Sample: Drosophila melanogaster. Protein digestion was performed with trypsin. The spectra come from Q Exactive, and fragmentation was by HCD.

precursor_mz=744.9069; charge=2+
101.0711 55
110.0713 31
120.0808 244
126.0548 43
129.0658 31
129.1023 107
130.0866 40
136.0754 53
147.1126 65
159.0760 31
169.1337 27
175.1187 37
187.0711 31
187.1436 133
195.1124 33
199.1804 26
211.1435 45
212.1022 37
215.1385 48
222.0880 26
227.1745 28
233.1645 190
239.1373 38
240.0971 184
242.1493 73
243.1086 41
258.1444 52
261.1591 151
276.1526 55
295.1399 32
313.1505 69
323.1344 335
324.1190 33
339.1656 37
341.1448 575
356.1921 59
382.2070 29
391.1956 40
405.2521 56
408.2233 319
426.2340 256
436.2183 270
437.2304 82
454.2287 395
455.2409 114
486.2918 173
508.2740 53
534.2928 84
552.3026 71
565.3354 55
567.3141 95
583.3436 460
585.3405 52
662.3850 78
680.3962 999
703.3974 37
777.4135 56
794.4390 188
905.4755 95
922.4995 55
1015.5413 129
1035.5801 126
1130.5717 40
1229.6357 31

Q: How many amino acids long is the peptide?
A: Residue count: 13.

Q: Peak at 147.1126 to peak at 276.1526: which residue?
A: Gap 129.0400: glutamate (E), residue mass 129.0426.

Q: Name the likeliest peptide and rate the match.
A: [Gln->pyro-Glu]-QQTILQNPPPLEK (prob. 99%)

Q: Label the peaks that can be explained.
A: imm Q 101.0711; y1-H2O 129.1023; y1-NH3 130.0866; y1 147.1126; TI-CO internal 187.1436; PP internal 195.1124; IL-CO internal 199.1804; PL internal 211.1435; a2 212.1022; TI internal 215.1385; b2-H2O 222.0880; IL internal 227.1745; b2 240.0971; LQ internal 242.1493; QN internal 243.1086; y2-H2O 258.1444; y2 276.1526; a3 313.1505; b3-H2O 323.1344; b3-NH3 324.1190; b3 341.1448; LQN internal 356.1921; PPPL internal 405.2521; a4 426.2340; b4-H2O 436.2183; b4 454.2287; y4 486.2918; PPPLE internal 534.2928; y5-H2O 565.3354; b5 567.3141; y5 583.3436; y6-H2O 662.3850; y6 680.3962; y7-NH3 777.4135; y7 794.4390; y8-NH3 905.4755; y8 922.4995; y9 1035.5801

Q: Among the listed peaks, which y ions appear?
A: y1, y2, y4, y5, y6, y7, y8 and y9.

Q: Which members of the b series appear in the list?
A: b2, b3, b4 and b5.

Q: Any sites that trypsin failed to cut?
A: It has none.